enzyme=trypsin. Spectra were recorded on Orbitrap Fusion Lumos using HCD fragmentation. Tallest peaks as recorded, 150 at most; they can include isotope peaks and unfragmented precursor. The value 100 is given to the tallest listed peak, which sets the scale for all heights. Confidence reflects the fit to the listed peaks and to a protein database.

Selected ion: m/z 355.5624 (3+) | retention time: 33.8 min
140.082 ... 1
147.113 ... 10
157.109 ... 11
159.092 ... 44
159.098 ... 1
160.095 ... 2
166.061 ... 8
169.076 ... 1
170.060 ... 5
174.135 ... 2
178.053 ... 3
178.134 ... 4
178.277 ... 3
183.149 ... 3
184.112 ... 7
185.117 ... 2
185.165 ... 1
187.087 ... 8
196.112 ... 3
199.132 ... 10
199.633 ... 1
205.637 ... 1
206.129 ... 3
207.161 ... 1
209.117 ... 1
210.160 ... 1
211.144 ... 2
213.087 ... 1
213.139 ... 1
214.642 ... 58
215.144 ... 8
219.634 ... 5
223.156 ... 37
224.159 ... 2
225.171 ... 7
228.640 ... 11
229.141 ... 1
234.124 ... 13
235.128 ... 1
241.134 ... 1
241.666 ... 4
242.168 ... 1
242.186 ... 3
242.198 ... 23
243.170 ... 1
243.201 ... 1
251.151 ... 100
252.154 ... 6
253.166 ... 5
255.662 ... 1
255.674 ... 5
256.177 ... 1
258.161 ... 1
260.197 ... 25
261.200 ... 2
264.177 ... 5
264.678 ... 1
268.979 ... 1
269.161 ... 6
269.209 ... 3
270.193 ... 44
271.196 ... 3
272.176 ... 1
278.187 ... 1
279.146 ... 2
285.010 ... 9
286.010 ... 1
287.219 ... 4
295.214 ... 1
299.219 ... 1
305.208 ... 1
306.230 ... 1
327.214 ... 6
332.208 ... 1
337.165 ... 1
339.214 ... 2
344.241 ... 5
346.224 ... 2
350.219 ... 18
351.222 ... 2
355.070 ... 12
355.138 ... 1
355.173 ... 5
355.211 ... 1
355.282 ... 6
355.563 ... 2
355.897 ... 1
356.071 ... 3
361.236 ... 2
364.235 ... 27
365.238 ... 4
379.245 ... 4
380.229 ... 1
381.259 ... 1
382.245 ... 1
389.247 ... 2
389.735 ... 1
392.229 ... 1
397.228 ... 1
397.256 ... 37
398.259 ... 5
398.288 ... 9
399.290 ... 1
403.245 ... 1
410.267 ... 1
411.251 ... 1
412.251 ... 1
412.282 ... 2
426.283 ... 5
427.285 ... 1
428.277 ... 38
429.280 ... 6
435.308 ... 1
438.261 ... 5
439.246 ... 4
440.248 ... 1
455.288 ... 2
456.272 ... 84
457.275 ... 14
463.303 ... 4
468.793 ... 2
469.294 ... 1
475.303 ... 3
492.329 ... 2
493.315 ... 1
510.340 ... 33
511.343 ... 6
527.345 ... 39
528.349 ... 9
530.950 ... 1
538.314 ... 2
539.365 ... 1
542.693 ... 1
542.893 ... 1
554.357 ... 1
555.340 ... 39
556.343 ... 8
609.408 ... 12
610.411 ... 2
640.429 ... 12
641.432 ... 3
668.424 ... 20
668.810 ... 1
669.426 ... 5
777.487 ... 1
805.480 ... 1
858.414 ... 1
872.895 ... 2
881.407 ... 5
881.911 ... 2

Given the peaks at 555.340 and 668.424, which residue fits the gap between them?
Gap of 113.084 observed, consistent with residue mass 113.084 for leucine or isoleucine (L/I).

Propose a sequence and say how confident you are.
1) RLWVLHLK (0.99)

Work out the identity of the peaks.
LH internal at 251.151, b3 at 456.272, b2 at 270.193, immonium W at 159.092, a4 at 527.345, b4 at 555.340, a3 at 428.277, LH-CO internal at 223.156, y3 at 397.256, y4 at 510.340, LHL internal at 364.235, y2 at 260.197, a2 at 242.198, b5 at 668.424, VLH internal at 350.219, b3 M+1 at 457.275, y5 at 609.408, a5 at 640.429, b3++ at 228.640, y3++ at 199.132, y1 at 147.113, a4 M+1 at 528.349, b4 M+1 at 556.343, LH internal M+1 at 252.154, a3 M+1 at 429.280, y4 M+1 at 511.343, b5 M+1 at 669.426, b3-H2O at 438.261, b2-NH3 at 253.166, b3-H2O++ at 219.634, y4++ at 255.674, y3 M+1 at 398.259, b3-NH3 at 439.246, y3-H2O at 379.245, VLHL internal at 463.303, LHL internal M+1 at 365.238, a5 M+1 at 641.432, b2 M+1 at 271.196, y2-H2O at 242.186, immonium W M+1 at 160.095, VLH internal M+1 at 351.222, precursor+++ at 355.563, b4-NH3 at 538.314, y2 M+1 at 261.200, y5 M+1 at 610.411, LH-CO internal M+1 at 224.159, y4-H2O at 492.329, a2 M+1 at 243.201, y2-NH3 at 243.170, b6 at 805.480, b6++ at 403.245, y3++ M+1 at 199.633, y3-NH3 at 380.229, y6-NH3++ at 389.735, b3++ M+1 at 229.141, a6 at 777.487, y4-NH3 at 493.315, precursor+++ M+1 at 355.897, b3-NH3 M+1 at 440.248, y5++ at 305.208, y4++ M+1 at 256.177